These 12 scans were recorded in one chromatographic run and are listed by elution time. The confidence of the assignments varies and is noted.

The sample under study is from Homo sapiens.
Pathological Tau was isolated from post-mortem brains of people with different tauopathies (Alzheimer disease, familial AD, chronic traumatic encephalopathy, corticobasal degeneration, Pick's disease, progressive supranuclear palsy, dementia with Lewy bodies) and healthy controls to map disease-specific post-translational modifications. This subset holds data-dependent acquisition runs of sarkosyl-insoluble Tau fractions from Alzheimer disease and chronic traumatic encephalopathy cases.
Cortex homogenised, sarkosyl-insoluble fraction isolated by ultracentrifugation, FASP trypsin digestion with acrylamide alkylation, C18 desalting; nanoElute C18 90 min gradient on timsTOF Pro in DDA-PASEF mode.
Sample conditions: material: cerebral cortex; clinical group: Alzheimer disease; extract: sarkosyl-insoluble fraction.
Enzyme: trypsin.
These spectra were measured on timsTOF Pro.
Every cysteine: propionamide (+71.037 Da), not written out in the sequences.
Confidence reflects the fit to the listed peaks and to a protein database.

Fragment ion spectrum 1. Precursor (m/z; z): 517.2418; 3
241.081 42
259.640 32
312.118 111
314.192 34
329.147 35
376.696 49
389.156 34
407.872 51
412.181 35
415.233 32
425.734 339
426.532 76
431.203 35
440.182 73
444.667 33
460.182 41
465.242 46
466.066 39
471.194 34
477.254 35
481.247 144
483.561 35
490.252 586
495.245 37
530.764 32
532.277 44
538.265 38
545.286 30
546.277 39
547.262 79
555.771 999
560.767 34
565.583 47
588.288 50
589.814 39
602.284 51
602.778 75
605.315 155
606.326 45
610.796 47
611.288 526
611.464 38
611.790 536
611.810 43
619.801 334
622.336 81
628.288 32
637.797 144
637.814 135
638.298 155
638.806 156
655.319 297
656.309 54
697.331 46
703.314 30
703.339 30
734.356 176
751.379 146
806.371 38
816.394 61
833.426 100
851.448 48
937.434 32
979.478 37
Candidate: [-18.0106]-EEAQMEVEQYRR
P(correct): 0.75
Runners-up: something else (0.25)
Fragment matches: b2 at 241.081; b3 at 312.118; y2-17 at 314.192; EAQ internal at 329.147; a4 at 412.181; y6^2 at 425.734; b4 at 440.182; EAQM internal at 460.182; y3-17 at 477.254; y7-18^2 at 481.247; y7^2 at 490.252; y8-17^2 at 547.262; y8^2 at 555.771; y4-17 at 605.315; y9-18^2 at 610.796; y9-17^2 at 611.288; y9-17^2+i at 611.790; y9^2 at 619.801; y4 at 622.336; y10^2 at 655.319; y5-17 at 734.356; y5 at 751.379; y6-17 at 833.426; y7 at 979.478

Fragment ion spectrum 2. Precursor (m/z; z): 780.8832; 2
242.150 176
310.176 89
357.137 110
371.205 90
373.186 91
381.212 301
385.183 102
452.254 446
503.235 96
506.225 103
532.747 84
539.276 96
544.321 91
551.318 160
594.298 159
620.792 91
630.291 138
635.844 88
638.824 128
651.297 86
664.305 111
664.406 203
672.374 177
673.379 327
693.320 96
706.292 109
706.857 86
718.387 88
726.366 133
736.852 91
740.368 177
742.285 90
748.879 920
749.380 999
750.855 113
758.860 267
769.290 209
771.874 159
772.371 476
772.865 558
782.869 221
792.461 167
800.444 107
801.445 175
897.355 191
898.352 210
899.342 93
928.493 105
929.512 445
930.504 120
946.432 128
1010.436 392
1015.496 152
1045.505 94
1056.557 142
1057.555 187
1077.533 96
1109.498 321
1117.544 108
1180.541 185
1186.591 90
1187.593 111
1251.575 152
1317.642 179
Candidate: [+27.9949]-TNEQMHQLVAAYK
P(correct): 0.40
Runners-up: T[+27.9949]NEQMHQLVAAYK (0.25); something else (0.35)
Fragment matches (best match): VAA internal at 242.150; y2 at 310.176; y3 at 381.212; y4 at 452.254; y5 at 551.318; y6 at 664.406; b6 at 769.290; prec-18^2 at 771.874; prec-17^2 at 772.371; y7 at 792.461; b7 at 897.355; b7+i at 898.352; y8 at 929.512; b8 at 1010.436; b9 at 1109.498; b10 at 1180.541; b11 at 1251.575; y11 at 1317.642

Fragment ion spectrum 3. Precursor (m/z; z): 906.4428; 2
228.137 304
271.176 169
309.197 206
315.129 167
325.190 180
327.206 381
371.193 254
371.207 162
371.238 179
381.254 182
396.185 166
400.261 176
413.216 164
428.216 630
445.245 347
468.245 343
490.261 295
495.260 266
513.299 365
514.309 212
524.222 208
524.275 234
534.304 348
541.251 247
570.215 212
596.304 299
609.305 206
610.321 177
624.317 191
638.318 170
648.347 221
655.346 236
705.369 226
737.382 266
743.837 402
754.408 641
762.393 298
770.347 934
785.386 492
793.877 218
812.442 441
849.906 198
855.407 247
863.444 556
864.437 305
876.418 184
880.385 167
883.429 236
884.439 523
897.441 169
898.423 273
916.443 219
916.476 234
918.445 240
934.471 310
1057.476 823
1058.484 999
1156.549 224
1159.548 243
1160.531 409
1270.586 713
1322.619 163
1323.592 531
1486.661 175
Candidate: INVYYNE[-18.0106]ATGGNYVPR
P(correct): 0.85
Runners-up: something else (0.15)
Calculated monoisotopic mass: 1810.8638 Da
From protein: Tubulin beta-4A chain (TUBB4A, P04350)
Fragment matches: b2 at 228.137; b3-18 at 309.197; b3 at 327.206; y3 at 371.238; b4 at 490.261; y4 at 534.304; y5 at 648.347; y6 at 705.369; y7 at 762.393; y15^2 at 849.906; y8 at 863.444; prec-18^2 at 897.441; y9-18 at 916.476; y9 at 934.471; y11 at 1159.548; y12 at 1322.619

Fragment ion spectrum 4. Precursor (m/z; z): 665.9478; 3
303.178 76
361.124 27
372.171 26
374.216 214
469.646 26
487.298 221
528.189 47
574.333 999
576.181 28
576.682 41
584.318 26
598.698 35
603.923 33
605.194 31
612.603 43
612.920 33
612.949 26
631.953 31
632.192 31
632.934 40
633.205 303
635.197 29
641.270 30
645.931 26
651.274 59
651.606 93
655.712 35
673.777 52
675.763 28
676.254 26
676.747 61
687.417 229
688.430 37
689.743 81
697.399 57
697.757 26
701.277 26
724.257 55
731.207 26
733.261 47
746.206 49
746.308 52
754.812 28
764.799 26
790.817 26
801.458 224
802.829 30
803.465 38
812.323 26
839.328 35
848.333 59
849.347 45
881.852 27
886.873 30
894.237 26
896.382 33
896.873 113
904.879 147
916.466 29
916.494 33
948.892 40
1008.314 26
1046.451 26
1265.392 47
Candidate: TSIDAYDNFDNISLAQR and an iron(III) ion in place of three protons (+52.911 Da), position not fixed by the fragments
P(correct): 0.90
From protein: Clathrin heavy chain 1 (CLTC, Q00610)
Fragment matches: y2 at 303.178; y3 at 374.216; y4 at 487.298; y5 at 574.333; y6 at 687.417; y12^2 at 754.812; y7 at 801.458; y14-17^2 at 839.328; y8 at 916.494

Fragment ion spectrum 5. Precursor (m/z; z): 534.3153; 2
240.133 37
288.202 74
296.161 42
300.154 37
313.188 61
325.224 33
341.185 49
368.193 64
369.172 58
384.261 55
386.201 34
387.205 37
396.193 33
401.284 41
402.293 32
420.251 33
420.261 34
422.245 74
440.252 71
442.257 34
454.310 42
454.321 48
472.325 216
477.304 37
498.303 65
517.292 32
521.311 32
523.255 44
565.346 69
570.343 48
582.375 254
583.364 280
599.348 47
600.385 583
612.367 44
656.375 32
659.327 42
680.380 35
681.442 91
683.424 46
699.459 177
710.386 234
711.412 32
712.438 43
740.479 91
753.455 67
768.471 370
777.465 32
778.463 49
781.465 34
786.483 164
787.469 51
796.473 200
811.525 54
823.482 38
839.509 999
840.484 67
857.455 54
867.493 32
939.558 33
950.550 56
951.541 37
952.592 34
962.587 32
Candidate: DLAS[-18.0106]VQALLR
P(correct): 0.90
Calculated monoisotopic mass: 1066.6135 Da
From protein: Spectrin alpha chain, non-erythrocytic 1 (SPTAN1, Q13813)
Fragment matches: AS[-18.0106]V internal at 240.133; y2 at 288.202; b3 at 300.154; QAL internal at 313.188; AS[-18.0106]VQ internal at 368.193; b4 at 369.172; y3-17 at 384.261; y3 at 401.284; y8^2 at 420.261; y4-18 at 454.310; y4 at 472.325; y5-17 at 583.364; y5 at 600.385; y6 at 699.459; y7 at 768.471; y8 at 839.509; y9 at 952.592

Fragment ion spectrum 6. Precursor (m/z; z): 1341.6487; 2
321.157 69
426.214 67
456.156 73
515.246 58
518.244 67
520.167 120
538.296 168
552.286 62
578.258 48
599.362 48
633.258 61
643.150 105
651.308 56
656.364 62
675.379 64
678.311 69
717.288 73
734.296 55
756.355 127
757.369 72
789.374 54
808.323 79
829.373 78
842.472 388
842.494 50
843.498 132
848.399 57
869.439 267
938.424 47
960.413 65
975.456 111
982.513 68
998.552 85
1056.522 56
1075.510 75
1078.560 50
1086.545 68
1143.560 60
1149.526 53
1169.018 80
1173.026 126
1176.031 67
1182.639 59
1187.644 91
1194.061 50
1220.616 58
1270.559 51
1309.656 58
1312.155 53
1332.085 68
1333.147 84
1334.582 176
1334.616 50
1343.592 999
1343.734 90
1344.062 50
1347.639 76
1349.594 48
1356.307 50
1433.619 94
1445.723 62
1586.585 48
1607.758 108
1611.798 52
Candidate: none found

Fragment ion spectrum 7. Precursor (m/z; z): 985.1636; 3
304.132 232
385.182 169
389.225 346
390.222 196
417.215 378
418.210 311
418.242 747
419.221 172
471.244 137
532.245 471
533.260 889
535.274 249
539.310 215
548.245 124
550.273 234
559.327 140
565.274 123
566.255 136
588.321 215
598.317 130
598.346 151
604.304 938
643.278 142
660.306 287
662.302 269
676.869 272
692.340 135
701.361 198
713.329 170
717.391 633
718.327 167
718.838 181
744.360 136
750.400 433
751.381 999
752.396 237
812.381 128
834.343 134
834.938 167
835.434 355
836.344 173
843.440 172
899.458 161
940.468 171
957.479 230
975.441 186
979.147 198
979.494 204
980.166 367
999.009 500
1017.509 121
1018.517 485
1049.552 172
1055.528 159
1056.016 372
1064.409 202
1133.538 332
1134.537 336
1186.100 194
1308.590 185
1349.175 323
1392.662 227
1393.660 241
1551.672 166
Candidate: QQPTQFINPETPGYVGFANLPN[+0.9840]QVHR
P(correct): 0.45
Runners-up: QQPTQFINPETPGYVGFAN[+0.9840]LPNQVHR (0.40); something else (0.15)
From protein: Septin-2 (SEPTIN2, Q15019)
Fragment matches (best match): PGYV internal at 417.215; y4 at 539.310; b5-18 at 565.274; b5-17 at 566.255; y12^2 at 676.869; PTQFIN internal at 701.361; b6-17 at 713.329; y6 at 751.381; y15^2 at 835.434; b7 at 843.440; b8-17 at 940.468; b8 at 957.479; prec-18^3 at 979.147; prec-17^3 at 979.494; y18^2 at 999.009; y9 at 1049.552; y19^2 at 1056.016; y21^2 at 1186.100; y24^2 at 1349.175

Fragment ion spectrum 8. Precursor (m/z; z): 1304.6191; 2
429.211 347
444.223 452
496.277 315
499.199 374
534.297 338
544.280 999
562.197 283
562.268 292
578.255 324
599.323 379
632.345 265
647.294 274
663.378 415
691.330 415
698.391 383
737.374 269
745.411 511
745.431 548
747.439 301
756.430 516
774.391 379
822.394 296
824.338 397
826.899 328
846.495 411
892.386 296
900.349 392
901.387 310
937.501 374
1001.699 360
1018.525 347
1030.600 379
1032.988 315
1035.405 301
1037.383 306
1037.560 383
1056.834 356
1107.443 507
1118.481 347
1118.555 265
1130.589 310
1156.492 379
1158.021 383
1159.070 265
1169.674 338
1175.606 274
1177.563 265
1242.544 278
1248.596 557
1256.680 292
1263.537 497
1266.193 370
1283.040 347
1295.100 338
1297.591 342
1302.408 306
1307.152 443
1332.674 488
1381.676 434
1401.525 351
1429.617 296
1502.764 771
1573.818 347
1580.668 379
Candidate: LN[+0.9840]EDMACSVAGITSDANVLTNELR
P(correct): 0.50
Runners-up: something else (0.50)
Fragment matches: y5 at 632.345; y6 at 745.411; b9 at 1035.405; y12 at 1332.674; y14 at 1502.764; y15 at 1573.818

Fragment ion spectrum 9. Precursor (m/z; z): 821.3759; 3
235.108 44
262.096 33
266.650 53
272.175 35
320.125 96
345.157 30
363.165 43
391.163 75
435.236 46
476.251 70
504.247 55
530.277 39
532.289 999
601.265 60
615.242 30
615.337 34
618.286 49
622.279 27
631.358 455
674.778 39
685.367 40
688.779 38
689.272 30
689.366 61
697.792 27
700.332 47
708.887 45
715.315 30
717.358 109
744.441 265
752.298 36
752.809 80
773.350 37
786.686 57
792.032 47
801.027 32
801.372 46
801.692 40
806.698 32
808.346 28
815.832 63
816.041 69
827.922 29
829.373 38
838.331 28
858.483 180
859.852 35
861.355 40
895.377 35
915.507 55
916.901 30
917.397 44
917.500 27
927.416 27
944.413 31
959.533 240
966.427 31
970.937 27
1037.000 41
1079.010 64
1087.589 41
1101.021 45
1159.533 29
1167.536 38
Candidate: FDGALNVDLTEFQTNLVPYPR, carrying an iron(III) ion in place of three protons (+52.911 Da) at an undetermined site
P(correct): 0.90
Fragment matches: a2 at 235.108; y4^2 at 266.650; y2 at 272.175; b3 at 320.125; a4 at 363.165; b4 at 391.163; y3 at 435.236; a5 at 476.251; b5 at 504.247; y4 at 532.289; b6-17 at 601.265; b6 at 618.286; y5 at 631.358; a7 at 689.366; b7-17 at 700.332; b7 at 717.358; y6 at 744.441; y7 at 858.483; y8 at 959.533; y16-18^2 at 970.937; y9 at 1087.589

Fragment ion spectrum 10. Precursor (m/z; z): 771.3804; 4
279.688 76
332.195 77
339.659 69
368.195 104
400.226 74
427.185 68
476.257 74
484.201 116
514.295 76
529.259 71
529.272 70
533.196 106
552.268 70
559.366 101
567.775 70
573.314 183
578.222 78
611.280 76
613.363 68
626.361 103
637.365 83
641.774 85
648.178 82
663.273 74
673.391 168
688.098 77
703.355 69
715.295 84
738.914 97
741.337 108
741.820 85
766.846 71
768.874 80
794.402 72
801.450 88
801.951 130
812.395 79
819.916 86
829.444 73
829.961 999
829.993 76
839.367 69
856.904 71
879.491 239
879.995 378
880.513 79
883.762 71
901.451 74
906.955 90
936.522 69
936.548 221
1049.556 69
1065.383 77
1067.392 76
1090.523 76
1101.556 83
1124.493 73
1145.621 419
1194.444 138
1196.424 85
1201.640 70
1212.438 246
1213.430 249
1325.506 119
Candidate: ELASQPDVDGFLVGGASLKPEFVDIINAK plus an iron(III) ion in place of three protons (+52.911 Da), site not determined
P(correct): 0.40
Runners-up: something else (0.60)
Fragment matches: y5^2 at 279.688; y3 at 332.195; b5 at 529.259; y10^2 at 573.314; y11^2 at 637.365; y6 at 673.391; b7 at 741.337; y15^2 at 801.450; y15^2+i at 801.951; y16^2 at 829.961; y17^2 at 879.491; y17^2+i at 879.995; b10 at 1065.383; y10 at 1145.621; b11-18 at 1194.444; b11 at 1212.438; b12 at 1325.506

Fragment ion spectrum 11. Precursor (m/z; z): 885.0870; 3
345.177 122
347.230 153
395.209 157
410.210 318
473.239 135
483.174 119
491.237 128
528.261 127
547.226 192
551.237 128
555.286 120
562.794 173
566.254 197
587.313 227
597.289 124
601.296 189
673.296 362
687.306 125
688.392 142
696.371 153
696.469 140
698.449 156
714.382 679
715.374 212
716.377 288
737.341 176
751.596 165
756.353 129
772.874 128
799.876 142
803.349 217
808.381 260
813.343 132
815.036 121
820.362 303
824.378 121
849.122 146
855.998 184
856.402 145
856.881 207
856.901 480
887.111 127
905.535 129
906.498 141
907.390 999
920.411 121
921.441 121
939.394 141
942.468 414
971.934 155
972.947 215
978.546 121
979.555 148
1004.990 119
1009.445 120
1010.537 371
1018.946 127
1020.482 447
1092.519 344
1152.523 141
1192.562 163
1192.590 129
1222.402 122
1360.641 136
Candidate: STGVQAGIPMPCFTTALSFYDGYR
P(correct): 0.99
Calculated monoisotopic mass: 2652.2352 Da
From protein: 6-phosphogluconate dehydrogenase, decarboxylating (PGD, P52209)
Peptide ends: one end was not made by the enzyme
Fragment matches: b4 at 345.177; y3 at 395.209; b5 at 473.239; b7 at 601.296; y5 at 673.296; b8-18 at 696.371; b8 at 714.382; y6-17 at 803.349; y6 at 820.362; y14^2 at 856.402; y7 at 907.390; b10 at 942.468; y8 at 1020.482; y10 at 1192.562; b13 at 1360.641

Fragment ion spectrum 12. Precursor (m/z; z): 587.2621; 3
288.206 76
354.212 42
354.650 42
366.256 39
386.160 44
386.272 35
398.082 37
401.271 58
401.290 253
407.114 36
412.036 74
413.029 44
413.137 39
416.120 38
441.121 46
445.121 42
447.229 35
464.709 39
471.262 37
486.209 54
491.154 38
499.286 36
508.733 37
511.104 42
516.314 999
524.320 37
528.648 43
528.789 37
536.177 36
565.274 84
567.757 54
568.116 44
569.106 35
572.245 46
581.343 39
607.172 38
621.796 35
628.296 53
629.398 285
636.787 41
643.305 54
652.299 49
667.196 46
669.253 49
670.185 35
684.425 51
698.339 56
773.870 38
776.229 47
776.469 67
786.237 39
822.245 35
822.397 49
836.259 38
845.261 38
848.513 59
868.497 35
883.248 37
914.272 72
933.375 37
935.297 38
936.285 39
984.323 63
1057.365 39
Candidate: NDEVSSLDAFLDLIR, carrying an iron(III) ion in place of three protons (+52.911 Da) at an undetermined site
P(correct): 0.90
From protein: Excitatory amino acid transporter 2 (SLC1A2, P43004)
Fragment matches: y2 at 288.206; y3 at 401.290; b3 at 412.036; LDAF internal at 447.229; y4-17 at 499.286; b4 at 511.104; y4 at 516.314; y5 at 629.398; y6 at 776.469; b9 at 984.323